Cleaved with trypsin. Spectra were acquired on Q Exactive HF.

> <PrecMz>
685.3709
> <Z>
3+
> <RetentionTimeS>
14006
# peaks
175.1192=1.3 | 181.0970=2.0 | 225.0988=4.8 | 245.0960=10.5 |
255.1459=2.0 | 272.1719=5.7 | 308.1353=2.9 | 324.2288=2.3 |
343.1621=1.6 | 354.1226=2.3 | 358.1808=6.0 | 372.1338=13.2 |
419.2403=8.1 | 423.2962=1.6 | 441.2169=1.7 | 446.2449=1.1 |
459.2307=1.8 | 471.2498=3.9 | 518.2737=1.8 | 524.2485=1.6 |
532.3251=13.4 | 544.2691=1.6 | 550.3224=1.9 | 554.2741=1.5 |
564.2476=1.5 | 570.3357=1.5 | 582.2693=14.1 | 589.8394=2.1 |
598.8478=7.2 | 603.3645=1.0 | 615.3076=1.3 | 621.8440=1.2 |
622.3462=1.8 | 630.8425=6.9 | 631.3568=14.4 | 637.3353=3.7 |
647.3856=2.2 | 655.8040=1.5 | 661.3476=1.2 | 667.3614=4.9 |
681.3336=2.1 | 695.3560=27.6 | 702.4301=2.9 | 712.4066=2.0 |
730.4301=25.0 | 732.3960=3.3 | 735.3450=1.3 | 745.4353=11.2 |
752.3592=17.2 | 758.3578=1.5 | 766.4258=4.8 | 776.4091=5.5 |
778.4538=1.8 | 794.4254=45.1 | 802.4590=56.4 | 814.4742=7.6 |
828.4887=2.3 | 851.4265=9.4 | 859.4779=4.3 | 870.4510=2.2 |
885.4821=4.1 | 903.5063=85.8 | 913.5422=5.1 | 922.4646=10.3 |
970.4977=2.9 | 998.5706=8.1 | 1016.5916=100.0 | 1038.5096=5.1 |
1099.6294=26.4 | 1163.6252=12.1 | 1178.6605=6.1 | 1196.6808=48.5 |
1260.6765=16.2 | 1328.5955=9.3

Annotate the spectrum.
y1: 175.1192
y2: 272.1719
y3: 419.2403
y4: 532.3251
y6: 745.4353
y7: 802.4590
y8: 903.5063
y9: 1016.5916
y10: 1163.6252
y11: 1260.6765
y11++: 630.8425
b2: 225.0988
b3: 372.1338
b5: 582.2693
b6: 695.3560
b7: 794.4254
b8++: 446.2449
b9: 1038.5096
y2-NH3: 255.1459
y9-H2O: 998.5706
y10-CH4SO: 1099.6294
y11-CH4SO: 1196.6808
y11-CH4SO++: 598.8478
y11-H2O++: 621.8440
b3-CH4SO: 308.1353
b3-H2O: 354.1226
b5-CH4SO: 518.2737
b6-CH4SO: 631.3568
b7-CH4SO: 730.4301
b7-H2O: 776.4091
a5: 554.2741
a6: 667.3614
a7: 766.4258
internal M[Oxidation]P: 245.0960
internal PLL: 324.2288
internal M[Oxidation]PL: 358.1808
internal PLLV: 423.2962
internal PM[Oxidation]LT: 459.2307

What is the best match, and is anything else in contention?
1. SHM[Oxidation]PLLVPM[Oxidation]LTGNVLFPR 99%

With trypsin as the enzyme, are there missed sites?
Zero missed sites.

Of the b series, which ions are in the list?
b2, b3, b5, b6, b7, b8 and b9.

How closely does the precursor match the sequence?
The m/z calculates to 685.3690, so the error is +2.7 ppm.